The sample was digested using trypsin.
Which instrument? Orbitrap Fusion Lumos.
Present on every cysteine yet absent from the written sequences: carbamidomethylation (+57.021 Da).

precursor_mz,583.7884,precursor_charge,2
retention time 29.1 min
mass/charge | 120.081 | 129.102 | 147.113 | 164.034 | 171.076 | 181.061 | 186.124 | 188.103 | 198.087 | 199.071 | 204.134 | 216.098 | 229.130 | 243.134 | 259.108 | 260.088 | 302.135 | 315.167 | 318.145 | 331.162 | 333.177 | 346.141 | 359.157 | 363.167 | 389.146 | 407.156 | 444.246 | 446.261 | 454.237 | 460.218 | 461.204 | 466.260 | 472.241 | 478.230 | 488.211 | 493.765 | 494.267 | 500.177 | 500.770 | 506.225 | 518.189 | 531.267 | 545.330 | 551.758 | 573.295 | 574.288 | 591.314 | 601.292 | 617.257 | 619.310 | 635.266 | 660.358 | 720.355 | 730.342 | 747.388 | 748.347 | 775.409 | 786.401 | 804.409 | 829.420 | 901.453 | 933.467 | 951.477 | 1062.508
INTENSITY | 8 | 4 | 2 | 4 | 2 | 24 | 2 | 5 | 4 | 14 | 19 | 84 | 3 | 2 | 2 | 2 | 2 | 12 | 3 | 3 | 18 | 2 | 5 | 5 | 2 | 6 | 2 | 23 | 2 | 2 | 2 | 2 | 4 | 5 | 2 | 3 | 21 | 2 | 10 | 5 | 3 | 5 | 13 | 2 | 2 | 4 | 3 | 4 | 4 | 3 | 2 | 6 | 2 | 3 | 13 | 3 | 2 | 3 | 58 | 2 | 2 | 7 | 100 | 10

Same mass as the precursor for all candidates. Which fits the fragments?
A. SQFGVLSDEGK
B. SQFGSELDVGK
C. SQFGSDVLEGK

Candidate C: SQFGSDVLEGK.

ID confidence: 99%
Peaks accounted for: y_9 = 951.48, b_2 = 216.10, y_8 = 804.41, y_4 = 446.26, y_2 = 204.13, y_3 = 333.18, b_2-17 = 199.07, y_7 = 747.39, y_5 = 545.33, y_3-18 = 315.17, y_10-17 = 1062.51, F immonium = 120.08, y_9-18 = 933.47, y_6 = 660.36, internal FGSD = 407.16, internal GSDV = 359.16, y_10-18^2 = 531.27, a_2 = 188.10, b_3 = 363.17, b_2-18 = 198.09, y_1-18 = 129.10, y_8-18 = 786.40, internal GSD = 260.09, y_1 = 147.11, y_2-18 = 186.12, internal SDV = 302.14, internal LE = 243.13, b_3-17 = 346.14